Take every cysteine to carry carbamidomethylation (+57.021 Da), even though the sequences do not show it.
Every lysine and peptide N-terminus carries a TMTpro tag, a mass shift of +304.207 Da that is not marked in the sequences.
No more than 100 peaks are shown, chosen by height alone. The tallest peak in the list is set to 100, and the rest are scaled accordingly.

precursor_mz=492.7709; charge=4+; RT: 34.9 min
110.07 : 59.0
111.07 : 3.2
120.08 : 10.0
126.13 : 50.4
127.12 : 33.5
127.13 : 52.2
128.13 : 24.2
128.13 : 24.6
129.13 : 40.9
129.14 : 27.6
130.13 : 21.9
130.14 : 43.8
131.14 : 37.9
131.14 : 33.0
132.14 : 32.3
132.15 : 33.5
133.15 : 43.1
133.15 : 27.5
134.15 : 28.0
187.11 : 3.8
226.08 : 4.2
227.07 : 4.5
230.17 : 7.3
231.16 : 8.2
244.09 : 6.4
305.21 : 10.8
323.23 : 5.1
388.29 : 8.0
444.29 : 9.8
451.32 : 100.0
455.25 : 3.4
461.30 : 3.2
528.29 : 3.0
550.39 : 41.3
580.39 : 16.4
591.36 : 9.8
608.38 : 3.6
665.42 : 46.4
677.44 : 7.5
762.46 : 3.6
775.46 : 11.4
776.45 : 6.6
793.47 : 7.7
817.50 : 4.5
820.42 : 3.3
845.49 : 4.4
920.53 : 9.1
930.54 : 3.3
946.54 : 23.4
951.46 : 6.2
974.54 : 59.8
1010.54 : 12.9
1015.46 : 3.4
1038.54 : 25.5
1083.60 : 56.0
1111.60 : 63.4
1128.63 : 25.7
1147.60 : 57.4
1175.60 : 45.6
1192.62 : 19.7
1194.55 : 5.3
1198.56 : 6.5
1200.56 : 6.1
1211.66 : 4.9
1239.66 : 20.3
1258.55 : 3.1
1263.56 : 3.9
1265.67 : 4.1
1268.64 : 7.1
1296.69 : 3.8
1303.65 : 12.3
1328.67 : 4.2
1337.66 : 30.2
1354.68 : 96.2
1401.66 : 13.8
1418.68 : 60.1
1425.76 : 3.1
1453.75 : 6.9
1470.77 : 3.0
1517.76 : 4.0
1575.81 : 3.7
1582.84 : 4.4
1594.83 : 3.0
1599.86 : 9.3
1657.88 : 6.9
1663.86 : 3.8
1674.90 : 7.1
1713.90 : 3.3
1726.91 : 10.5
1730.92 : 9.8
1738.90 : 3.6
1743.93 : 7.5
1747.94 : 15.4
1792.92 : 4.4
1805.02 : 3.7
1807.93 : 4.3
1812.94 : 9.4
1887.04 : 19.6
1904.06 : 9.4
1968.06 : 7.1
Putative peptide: RFPGM(+15.99)EHQDVK
Confidence in the match: 0.99
PTMs: oxidation on M5
Molecular formula: C74[13C]14H140N20[15N]4O24S
Calculated monoisotopic mass: 1967.0544 Da
Intensity explained: 77%
Source protein: RAS protein activator like 1 (Rasal1, D3ZHY9)
Species: Rattus norvegicus
Observed mass: 1967.054 Da
Assigned peaks: 451.32 = y1 | 1354.68 = b9-CH4SO | 1111.60 = b7-CH4SO | 1418.68 = b9 | 974.54 = b6-CH4SO | 110.07 = imm(H) | 1147.60 = a7 | 127.13 = tag reporter | 126.13 = tag reporter | 665.42 = y3 | 1175.60 = b7 | 130.14 = tag reporter | 133.15 = tag reporter | 550.39 = y2 | 129.13 = tag reporter | 131.14 = tag reporter | 127.12 = tag reporter | 132.15 = tag reporter | 131.14 = tag reporter | 132.14 = tag reporter | 134.15 = tag reporter | 129.14 = tag reporter | 133.15 = tag reporter | 1038.54 = b6 | 128.13 = tag reporter | 128.13 = tag reporter | 130.13 = tag reporter | 1239.66 = b8-CH4SO | 580.39 = a2 | 1401.66 = b9-NH3 | 1010.54 = a6 | 1303.65 = b8 | 775.46 = y4-H2O | 305.21 = whole tag | 120.08 = imm(F) | 591.36 = b2-NH3 | 231.16 = b1^2+ | 793.47 = y4 | 677.44 = a3 | 1968.06 = parent | 1453.75 = b10-CH4SO | 776.45 = y4-NH3 | 845.49 = b5-CH4SO | 1517.76 = b10 | 1296.69 = y9-CH4SO | 608.38 = b2 | 762.46 = b4 | 455.25 = b5^2+ | 930.54 = y5 | 111.07 = imm(H) isotope

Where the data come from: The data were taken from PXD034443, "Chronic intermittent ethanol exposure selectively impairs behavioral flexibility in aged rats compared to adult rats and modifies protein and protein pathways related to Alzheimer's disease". Material from Rattus norvegicus was analysed. Recorded for this sample: material: hippocampus; time: young adult (8 weeks old at start); tmt mix: ethanol gavage and water gavage rats; fraction: 4. Digestion of the proteins employed trypsin. The data come from Q Exactive HF.